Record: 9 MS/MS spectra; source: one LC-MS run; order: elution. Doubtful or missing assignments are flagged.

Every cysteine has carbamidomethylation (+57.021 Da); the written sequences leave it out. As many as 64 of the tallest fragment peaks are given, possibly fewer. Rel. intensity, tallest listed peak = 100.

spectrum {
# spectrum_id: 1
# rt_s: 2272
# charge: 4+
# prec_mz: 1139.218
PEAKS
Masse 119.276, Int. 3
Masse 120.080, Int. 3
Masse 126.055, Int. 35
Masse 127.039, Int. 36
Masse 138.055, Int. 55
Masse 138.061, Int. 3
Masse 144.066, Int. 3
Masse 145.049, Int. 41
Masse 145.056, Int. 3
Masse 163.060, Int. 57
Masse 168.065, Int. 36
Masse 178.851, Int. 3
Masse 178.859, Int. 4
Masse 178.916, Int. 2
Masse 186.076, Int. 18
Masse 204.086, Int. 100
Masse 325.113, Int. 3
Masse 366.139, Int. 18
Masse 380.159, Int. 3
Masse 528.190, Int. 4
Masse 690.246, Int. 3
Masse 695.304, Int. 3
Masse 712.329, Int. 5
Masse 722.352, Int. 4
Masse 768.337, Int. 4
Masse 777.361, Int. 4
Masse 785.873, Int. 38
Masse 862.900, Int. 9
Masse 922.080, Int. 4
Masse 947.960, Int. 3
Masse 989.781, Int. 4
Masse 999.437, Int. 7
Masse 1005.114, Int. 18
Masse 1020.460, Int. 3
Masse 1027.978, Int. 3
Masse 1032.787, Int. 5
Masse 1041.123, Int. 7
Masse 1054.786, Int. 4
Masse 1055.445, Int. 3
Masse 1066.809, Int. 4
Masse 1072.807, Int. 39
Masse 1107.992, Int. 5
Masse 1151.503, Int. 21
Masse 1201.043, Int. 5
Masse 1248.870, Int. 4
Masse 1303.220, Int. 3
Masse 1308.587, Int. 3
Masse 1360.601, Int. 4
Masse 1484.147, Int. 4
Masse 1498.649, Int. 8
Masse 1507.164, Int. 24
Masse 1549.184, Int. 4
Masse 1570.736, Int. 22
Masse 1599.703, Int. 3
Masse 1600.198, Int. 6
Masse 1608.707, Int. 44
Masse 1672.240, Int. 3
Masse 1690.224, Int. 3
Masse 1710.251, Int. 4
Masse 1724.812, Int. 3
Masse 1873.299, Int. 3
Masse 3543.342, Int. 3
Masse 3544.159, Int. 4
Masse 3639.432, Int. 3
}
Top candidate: YSFTN[+1540.5285]VSCCGIGSHNAFGCGRPNVHSK
Confidence: 0.90
Lower-ranked matches: none
Modifications: an N-glycan of composition HexNAc2Hex7 on N5; Matched intensity: 55%; Bonds covered: 8 of 26
Peaks accounted for: 120.08 immonium F | 138.06 oxonium HexNAc fragment | 144.07 oxonium HexNAc fragment | 168.07 oxonium HexNAc-2H2O | 186.08 oxonium HexNAc-H2O | 204.09 oxonium HexNAc | 366.14 oxonium HexHexNAc | 380.16 b3-H2O | 528.19 oxonium Hex2HexNAc | 695.30 b6-NH3 | 712.33 b6 | 722.35 y13(2+) | 862.90 y16(2+) | 947.96 y18(2+) | 1005.11 Y0(3+) | 1027.98 y19(2+) | 1072.81 Y1(3+) | 1107.99 y20(2+) | 1151.50 y21(2+) | 1201.04 y22(2+) | 1308.59 y24(2+) | 1507.16 Y0(2+) | 1608.71 Y1(2+) | 1710.25 Y2(2+) | 1724.81 y16

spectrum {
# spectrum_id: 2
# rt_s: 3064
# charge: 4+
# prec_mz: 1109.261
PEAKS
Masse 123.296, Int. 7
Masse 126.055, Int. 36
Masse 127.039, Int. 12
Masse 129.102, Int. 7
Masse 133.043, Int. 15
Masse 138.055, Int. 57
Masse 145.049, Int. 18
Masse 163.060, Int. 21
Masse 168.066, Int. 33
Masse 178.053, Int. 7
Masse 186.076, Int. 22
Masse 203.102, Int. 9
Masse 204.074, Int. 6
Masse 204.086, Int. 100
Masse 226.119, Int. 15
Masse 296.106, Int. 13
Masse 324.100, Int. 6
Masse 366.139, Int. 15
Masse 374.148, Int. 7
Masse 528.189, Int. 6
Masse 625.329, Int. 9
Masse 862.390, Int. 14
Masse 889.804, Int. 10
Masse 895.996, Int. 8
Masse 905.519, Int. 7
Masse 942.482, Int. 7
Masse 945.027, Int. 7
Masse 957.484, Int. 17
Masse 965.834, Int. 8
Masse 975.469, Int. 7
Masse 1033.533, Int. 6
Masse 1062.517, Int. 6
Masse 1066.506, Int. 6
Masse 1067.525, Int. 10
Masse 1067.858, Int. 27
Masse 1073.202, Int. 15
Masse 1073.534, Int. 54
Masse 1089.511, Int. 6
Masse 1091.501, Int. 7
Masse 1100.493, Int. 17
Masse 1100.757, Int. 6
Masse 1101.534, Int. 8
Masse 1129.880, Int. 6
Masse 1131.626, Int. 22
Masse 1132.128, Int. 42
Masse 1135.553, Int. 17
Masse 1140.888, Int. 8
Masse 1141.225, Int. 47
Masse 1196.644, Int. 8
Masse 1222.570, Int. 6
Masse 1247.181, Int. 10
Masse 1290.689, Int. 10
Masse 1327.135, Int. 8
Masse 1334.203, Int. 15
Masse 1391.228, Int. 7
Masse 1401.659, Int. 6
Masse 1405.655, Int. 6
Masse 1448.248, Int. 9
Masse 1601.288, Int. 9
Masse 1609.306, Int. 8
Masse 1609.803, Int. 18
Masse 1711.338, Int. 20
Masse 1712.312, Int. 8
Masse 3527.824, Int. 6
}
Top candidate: unidentified

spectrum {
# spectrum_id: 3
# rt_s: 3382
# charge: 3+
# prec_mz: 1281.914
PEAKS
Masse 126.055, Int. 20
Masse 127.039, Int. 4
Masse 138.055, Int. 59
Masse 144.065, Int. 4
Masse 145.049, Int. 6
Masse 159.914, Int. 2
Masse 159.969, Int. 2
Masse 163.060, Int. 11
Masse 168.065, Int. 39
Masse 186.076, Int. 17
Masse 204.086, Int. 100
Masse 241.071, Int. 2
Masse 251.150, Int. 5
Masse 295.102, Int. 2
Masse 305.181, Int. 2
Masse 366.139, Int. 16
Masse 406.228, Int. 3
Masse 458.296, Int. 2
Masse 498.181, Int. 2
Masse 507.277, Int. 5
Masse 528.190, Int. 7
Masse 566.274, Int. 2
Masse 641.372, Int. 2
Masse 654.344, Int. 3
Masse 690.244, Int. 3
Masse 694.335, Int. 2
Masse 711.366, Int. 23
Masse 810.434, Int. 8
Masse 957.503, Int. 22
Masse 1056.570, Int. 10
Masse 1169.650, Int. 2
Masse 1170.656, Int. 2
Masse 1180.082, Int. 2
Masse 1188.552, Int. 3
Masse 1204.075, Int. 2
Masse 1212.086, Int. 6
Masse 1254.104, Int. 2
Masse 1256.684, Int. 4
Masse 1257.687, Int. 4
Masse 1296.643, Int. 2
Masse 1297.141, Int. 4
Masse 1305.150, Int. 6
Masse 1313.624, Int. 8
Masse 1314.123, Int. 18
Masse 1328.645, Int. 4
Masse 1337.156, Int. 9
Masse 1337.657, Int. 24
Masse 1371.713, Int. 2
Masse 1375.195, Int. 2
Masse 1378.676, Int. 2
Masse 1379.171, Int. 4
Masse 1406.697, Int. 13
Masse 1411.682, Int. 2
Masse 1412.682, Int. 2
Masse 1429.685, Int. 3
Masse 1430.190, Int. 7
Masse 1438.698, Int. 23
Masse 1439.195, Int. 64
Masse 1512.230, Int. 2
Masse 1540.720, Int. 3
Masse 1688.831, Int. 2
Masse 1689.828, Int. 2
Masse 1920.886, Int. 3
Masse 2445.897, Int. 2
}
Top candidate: no reliable match

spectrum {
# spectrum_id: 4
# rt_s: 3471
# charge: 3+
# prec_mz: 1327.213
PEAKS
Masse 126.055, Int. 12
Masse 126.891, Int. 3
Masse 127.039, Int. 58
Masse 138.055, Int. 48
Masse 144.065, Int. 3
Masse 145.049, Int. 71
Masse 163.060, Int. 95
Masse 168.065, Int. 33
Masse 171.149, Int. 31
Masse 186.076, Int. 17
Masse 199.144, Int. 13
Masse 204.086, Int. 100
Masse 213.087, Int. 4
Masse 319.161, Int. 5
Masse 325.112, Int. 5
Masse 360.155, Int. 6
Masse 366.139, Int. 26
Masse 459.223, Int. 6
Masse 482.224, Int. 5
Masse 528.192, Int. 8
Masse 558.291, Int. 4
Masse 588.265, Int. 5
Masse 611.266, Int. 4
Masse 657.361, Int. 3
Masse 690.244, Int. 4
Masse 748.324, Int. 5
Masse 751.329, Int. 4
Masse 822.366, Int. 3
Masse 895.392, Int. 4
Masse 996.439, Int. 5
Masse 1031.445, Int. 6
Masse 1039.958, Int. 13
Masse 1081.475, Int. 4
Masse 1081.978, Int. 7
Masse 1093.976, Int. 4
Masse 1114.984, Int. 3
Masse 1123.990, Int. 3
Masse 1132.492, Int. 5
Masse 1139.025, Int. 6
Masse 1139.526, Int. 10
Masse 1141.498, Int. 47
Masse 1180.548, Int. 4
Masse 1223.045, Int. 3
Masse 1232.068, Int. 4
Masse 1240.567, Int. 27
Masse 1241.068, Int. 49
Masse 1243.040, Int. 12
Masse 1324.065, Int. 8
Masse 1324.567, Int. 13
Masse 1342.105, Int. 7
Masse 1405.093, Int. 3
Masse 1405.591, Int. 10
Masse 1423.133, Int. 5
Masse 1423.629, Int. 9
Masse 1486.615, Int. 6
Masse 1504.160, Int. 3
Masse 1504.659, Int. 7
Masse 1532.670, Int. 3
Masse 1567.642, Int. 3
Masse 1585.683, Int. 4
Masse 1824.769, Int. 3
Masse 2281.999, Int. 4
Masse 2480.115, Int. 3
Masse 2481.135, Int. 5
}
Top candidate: VVPDFVEYAN[+1702.5813]FTFHEYGDK
Confidence: 0.90
Lower-ranked matches: none
Modifications: an N-glycan of composition HexNAc2Hex8 on N10; Matched intensity: 55%; Bonds covered: 9 of 18
Peaks accounted for: 138.06 oxonium HexNAc fragment | 144.07 oxonium HexNAc fragment | 168.07 oxonium HexNAc-2H2O | 171.15 a2 | 186.08 oxonium HexNAc-H2O | 199.14 b2 | 204.09 oxonium HexNAc | 213.09 PD internal | 319.16 y3 | 360.16 PDF internal | 366.14 oxonium HexHexNAc | 459.22 VPDF internal | 482.22 y4 | 528.19 oxonium Hex2HexNAc | 558.29 b5 | 588.27 PDFVE internal | 611.27 y5 | 657.36 b6 | 748.32 y6 | 751.33 PDFVEY internal | 895.39 y7 | 996.44 y8 | 1031.45 y17-NH3(2+) | 1039.96 y17(2+) | 1139.03 Y0(2+) | 1139.53 Y0(2+) M+1 | 1240.57 Y1(2+) | 1241.07 Y1(2+) M+1 | 1342.11 Y2(2+) | 1423.13 Y3(2+) | 1423.63 Y3(2+) M+1 | 1504.16 Y4(2+) | 1504.66 Y4(2+) M+1 | 2480.12 Y1 | 2481.14 Y1 M+1

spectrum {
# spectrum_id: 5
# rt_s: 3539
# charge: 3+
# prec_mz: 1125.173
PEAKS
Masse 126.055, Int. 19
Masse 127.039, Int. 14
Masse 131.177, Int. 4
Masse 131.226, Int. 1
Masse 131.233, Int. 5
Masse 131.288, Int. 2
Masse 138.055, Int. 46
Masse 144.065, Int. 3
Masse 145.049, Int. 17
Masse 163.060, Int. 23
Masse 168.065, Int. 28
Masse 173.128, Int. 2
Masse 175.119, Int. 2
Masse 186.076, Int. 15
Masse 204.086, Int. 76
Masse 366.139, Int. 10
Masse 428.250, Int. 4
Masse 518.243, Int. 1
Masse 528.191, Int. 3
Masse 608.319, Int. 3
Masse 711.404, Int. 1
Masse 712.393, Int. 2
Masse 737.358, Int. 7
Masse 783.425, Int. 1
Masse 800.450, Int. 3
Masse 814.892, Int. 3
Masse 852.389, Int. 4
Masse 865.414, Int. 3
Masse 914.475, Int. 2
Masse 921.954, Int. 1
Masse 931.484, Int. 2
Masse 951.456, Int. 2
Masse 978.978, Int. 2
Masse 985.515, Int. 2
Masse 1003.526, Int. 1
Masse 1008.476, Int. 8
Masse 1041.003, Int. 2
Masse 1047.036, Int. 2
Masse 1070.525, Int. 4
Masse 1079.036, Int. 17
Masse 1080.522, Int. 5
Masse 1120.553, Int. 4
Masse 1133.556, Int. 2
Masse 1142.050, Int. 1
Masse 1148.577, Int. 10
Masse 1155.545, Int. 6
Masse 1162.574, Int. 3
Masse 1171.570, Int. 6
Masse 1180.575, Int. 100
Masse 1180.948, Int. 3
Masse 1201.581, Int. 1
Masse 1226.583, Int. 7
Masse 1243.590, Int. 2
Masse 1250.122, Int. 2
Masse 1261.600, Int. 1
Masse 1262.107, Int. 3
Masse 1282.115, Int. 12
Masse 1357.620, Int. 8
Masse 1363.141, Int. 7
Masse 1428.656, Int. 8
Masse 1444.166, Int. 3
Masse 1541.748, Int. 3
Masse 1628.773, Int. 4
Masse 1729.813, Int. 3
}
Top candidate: SLN[+1216.4229]LTSLAMAFGVDEGTM[+15.9949]KR
Confidence: 0.90
Lower-ranked matches: none
Modifications: an N-glycan of composition HexNAc2Hex5 on N3 and oxidation on M18; Matched intensity: 74%; Bonds covered: 15 of 19
Peaks accounted for: 138.06 oxonium HexNAc fragment | 144.07 oxonium HexNAc fragment | 168.07 oxonium HexNAc-2H2O | 173.13 a2 | 175.12 y1 | 186.08 oxonium HexNAc-H2O | 204.09 oxonium HexNAc | 366.14 oxonium HexHexNAc | 428.25 b4 | 528.19 oxonium Hex2HexNAc | 608.32 y5 | 711.40 b7-H2O | 712.39 b7-NH3 | 737.36 y6 | 783.43 b8-NH3 | 800.45 b8 | 814.89 y15(2+) | 852.39 y7 | 865.41 y16(2+) | 921.95 y17(2+) | 931.48 b9 | 951.46 y8 | 978.98 y18(2+) | 1008.48 y9 | 1079.04 Y0(2+) | 1155.55 y10 | 1180.58 Y1(2+) | 1226.58 y11 | 1282.12 Y2(2+) | 1357.62 y12 | 1363.14 Y3(2+) | 1428.66 y13 | 1444.17 Y4(2+) | 1541.75 y14 | 1628.77 y15 | 1729.81 y16

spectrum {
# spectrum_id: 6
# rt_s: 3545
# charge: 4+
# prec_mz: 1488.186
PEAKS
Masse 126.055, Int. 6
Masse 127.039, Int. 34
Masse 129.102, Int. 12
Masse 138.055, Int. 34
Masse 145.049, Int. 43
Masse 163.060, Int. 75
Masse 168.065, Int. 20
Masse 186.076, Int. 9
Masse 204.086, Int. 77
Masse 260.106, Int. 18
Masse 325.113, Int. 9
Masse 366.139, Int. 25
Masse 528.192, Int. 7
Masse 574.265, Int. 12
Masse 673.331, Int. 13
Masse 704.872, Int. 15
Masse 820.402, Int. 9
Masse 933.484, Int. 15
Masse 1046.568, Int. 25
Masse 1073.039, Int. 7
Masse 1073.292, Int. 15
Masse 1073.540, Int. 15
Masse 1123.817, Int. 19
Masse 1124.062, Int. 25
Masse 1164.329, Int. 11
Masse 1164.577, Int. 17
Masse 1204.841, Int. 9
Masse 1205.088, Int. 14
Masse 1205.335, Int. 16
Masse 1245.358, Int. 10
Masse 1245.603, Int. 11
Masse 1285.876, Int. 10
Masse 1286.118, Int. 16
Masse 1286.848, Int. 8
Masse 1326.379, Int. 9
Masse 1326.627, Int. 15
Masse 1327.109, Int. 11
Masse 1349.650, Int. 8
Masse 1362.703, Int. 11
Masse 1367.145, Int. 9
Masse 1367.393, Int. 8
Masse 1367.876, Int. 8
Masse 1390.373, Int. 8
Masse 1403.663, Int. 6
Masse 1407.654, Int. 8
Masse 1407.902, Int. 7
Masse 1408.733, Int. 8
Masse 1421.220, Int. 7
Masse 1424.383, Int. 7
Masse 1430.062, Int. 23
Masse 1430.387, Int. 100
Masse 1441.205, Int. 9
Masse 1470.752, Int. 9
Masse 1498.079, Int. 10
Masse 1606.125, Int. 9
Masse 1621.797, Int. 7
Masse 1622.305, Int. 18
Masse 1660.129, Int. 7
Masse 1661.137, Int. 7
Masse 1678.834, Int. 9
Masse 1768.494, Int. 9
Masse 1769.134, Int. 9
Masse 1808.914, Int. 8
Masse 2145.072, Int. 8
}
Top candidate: unassigned

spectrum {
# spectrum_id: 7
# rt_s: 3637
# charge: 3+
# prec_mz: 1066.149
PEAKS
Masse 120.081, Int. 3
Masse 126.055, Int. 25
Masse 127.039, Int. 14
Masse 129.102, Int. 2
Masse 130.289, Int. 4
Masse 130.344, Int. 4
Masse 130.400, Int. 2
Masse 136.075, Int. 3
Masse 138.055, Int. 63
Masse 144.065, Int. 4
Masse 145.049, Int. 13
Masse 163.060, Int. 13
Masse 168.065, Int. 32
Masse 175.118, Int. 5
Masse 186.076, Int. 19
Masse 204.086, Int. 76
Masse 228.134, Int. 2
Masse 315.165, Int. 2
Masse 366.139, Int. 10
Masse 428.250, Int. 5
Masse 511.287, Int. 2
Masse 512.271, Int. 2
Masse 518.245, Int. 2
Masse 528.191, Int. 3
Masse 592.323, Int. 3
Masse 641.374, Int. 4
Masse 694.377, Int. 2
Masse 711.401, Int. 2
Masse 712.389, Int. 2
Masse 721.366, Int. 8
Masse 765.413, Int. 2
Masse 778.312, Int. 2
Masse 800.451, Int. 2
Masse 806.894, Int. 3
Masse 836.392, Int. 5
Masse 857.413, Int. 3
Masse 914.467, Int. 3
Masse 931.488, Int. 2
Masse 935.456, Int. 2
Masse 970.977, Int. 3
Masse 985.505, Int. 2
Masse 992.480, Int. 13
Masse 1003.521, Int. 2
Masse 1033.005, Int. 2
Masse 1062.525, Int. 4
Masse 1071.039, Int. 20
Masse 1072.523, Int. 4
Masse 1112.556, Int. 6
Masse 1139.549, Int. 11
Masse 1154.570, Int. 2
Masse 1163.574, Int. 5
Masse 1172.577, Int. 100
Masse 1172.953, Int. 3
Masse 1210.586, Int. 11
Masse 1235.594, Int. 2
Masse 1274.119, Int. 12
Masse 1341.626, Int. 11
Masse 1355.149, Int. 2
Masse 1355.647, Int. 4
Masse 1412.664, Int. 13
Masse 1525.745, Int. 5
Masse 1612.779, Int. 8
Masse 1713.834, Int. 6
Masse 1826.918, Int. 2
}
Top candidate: SLN[+1054.3700]LTSLAMAFGVDEGTMKR at M+1
Confidence: 0.90
Lower-ranked matches: none
Modifications: an N-glycan of composition HexNAc2Hex4 on N3; Matched intensity: 80%; Bonds covered: 15 of 19
Peaks accounted for: 120.08 immonium F | 138.06 oxonium HexNAc fragment | 144.07 oxonium HexNAc fragment | 168.07 oxonium HexNAc-2H2O | 175.12 y1 | 186.08 oxonium HexNAc-H2O | 204.09 oxonium HexNAc | 228.13 LN internal | 315.17 b3 | 366.14 oxonium HexHexNAc | 428.25 b4 | 511.29 b5-H2O | 512.27 b5-NH3 | 528.19 oxonium Hex2HexNAc | 592.32 y5 | 711.40 b7-H2O | 712.39 b7-NH3 | 721.37 y6 | 800.45 b8 | 806.89 y15(2+) | 836.39 y7 | 857.41 y16(2+) | 914.47 b9-NH3 | 931.49 b9 | 935.46 y8 | 970.98 y18(2+) | 985.51 b10-NH3 | 992.48 y9 | 1071.04 Y0(2+) | 1139.55 y10 | 1172.58 Y1(2+) | 1210.59 y11 | 1274.12 Y2(2+) | 1341.63 y12 | 1355.15 Y3(2+) | 1355.65 Y3(2+) M+1 | 1412.66 y13 | 1525.75 y14 | 1612.78 y15 | 1713.83 y16 | 1826.92 y17

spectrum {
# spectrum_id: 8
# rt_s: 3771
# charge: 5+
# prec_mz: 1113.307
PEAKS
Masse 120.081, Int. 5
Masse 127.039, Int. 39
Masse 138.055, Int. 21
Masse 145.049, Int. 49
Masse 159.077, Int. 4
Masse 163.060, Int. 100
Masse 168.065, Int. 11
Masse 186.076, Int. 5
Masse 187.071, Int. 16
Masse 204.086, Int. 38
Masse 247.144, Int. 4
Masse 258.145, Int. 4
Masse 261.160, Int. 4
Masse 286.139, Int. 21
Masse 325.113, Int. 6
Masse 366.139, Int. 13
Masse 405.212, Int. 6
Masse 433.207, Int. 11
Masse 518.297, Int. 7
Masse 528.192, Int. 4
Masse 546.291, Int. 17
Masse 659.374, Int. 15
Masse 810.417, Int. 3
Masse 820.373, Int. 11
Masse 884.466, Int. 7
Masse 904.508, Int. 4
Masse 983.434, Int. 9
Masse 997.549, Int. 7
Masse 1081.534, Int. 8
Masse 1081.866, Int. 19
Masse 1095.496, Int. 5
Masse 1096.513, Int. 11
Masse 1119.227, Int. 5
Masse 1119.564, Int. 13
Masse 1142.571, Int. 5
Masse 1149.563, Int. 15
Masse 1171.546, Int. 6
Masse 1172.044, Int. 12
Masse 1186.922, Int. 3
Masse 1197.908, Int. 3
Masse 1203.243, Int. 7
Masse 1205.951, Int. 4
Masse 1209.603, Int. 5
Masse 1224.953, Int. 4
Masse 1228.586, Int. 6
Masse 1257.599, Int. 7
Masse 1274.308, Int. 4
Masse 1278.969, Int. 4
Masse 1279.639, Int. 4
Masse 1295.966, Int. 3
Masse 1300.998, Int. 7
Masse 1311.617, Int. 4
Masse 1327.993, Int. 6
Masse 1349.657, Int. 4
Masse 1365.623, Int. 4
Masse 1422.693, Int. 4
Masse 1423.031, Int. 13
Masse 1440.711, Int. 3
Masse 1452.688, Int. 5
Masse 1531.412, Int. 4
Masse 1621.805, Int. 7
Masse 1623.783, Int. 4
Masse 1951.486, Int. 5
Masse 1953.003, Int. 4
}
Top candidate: none found

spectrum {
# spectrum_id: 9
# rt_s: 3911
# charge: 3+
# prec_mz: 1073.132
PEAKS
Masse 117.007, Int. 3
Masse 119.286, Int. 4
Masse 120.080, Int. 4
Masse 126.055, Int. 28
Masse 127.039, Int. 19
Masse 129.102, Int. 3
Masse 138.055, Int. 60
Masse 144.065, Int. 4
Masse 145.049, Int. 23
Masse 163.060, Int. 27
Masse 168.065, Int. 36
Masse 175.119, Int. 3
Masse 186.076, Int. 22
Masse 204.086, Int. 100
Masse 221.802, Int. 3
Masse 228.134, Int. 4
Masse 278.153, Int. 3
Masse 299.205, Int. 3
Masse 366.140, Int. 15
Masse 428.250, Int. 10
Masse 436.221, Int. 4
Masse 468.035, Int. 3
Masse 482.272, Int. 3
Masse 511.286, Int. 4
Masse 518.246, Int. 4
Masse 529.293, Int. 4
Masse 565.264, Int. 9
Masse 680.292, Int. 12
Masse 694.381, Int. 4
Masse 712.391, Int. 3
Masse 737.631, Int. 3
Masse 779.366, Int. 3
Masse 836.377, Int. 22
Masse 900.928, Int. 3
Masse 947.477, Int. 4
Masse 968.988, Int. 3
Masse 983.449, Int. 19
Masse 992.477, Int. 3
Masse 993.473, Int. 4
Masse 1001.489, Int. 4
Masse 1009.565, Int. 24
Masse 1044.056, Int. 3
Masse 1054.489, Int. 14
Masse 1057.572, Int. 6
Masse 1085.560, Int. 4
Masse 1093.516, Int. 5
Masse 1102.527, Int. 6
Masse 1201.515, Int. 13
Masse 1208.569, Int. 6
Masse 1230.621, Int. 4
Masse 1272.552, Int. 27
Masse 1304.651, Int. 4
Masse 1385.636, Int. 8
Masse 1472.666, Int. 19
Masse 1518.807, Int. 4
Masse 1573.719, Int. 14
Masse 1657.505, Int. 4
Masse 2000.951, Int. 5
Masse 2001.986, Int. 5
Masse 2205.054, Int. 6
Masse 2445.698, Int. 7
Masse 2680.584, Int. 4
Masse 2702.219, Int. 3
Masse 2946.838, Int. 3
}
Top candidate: SLN[+1216.4229]LTSLAM[+15.9949]AFGVDEGTMK
Confidence: 0.90
Lower-ranked matches: none
Modifications: an N-glycan of composition HexNAc2Hex5 on N3 and oxidation on M9; Matched intensity: 67%; Bonds covered: 14 of 18
Peaks accounted for: 120.08 immonium F | 129.10 y1-H2O | 138.06 oxonium HexNAc fragment | 144.07 oxonium HexNAc fragment | 168.07 oxonium HexNAc-2H2O | 186.08 oxonium HexNAc-H2O | 204.09 oxonium HexNAc | 228.13 LN internal | 278.15 y2 | 366.14 oxonium HexHexNAc | 428.25 b4 | 436.22 y4 | 511.29 b5-H2O | 529.29 b5 | 565.26 y5 | 680.29 y6 | 712.39 b7-NH3 | 779.37 y7 | 836.38 y8 | 900.93 y17(2+) | 947.48 b9 | 983.45 y9 | 1001.49 b10-NH3 | 1054.49 y10 | 1102.53 Y1(2+) | 1201.52 y11 | 1272.55 y12 | 1304.65 b13-NH3 | 1385.64 y13 | 1472.67 y14 | 1573.72 y15 | 2000.95 Y0

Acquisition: Conditions of this sample: organism: Brassica napus; material: rapeseed protein isolate; extract: alkaline extraction, acid precipitation, soluble at pH 7.2, ultrafiltration 3 kDa. Peptides were generated by digestion with trypsin. Mass spectrometer Orbitrap Exploris 480, fragmentation HCD.